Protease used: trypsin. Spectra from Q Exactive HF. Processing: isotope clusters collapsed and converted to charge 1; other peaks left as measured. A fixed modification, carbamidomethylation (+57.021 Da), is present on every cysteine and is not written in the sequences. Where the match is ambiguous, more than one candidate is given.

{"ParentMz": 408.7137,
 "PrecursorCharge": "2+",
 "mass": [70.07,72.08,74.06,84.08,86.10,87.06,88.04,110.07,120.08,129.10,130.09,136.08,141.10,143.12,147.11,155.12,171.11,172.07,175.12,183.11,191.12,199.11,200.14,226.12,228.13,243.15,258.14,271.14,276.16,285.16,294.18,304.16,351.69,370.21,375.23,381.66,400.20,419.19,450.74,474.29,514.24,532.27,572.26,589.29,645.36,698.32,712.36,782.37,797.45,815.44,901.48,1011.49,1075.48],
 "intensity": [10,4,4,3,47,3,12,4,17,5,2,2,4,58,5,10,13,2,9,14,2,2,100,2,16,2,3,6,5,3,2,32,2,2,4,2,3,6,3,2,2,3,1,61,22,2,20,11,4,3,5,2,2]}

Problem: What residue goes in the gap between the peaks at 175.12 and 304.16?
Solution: The gap comes to 129.04. The residue that fits is glutamate (E), residue mass 129.04.

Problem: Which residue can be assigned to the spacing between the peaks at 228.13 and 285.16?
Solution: The gap comes to 57.03. The residue that fits is glycine (G), residue mass 57.02.

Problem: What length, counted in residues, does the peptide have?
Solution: 7 residues.

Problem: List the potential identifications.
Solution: NIGIDER (very strong)

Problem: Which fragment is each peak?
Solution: 175.12: y1 +R; 304.16: y2 +E; 419.19: y3 +D; 532.27: y4 +I; 589.29: y5 +G; 351.69: y6(2+) +I; 228.13: b2 +NI; 285.16: b3 +G; 572.26: y5-NH3; 87.06: a1; 200.14: a2; 400.20: precursor-NH3(2+); 143.12: internal IG-CO; 171.11: internal IG; 86.10: immonium L/I; 88.04: immonium D

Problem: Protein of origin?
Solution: Phosphoenolpyruvate carboxylase 3 (PPC3, Q84VW9), residues 265 to 271 (not unique: other genes encoding it, 1).

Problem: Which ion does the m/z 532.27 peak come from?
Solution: That's y4 at m/z 532.27, in other words the last 4 residues (IDER), charge 1+.

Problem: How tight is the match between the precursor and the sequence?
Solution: theoretical_mz=408.7141; error=-1.1 ppm.

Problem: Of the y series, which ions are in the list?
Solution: y1, y2, y3, y4, y5 and y6.